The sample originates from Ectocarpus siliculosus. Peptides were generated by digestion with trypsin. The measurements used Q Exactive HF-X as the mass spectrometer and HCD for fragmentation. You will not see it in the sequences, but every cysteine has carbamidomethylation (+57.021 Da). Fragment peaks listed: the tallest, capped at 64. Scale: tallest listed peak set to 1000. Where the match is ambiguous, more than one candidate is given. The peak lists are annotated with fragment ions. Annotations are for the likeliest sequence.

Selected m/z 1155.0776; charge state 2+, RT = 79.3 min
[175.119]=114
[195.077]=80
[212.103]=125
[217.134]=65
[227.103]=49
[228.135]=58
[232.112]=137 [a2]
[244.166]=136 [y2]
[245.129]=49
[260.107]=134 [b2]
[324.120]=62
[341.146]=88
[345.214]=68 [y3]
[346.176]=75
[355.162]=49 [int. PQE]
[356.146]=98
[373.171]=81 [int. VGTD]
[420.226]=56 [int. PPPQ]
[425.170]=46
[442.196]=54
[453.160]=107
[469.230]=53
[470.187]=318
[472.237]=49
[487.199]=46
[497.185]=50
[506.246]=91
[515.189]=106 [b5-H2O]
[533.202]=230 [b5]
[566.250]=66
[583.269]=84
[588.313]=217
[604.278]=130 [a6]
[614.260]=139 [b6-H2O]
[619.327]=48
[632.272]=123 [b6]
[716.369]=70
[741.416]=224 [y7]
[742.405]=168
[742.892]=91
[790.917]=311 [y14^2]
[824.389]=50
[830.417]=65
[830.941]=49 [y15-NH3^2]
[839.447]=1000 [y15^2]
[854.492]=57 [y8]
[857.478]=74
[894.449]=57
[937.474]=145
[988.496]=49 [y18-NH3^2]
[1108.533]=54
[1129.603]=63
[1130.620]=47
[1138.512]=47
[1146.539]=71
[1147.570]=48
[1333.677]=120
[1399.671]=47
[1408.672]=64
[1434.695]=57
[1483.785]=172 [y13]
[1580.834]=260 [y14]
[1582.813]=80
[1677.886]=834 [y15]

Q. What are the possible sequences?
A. CVGTDVPPPQEFQLPLADTPK
Assignment confidence: 99%
Could also be: none in contention

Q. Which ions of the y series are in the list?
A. y2, y3, y7, y8, y13, y14 and y15.

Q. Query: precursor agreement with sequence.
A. Calc. m/z 1155.0777, error -0.1 ppm.

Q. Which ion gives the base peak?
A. Ion: y15^2. m/z: 839.447. Corresponds to the last 15 residues (PPPQEFQLPLADTPK), charge 2+.

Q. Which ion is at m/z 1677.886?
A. For m/z 1677.886, the assignment is y15: the last 15 residues (PPPQEFQLPLADTPK), charge 1+.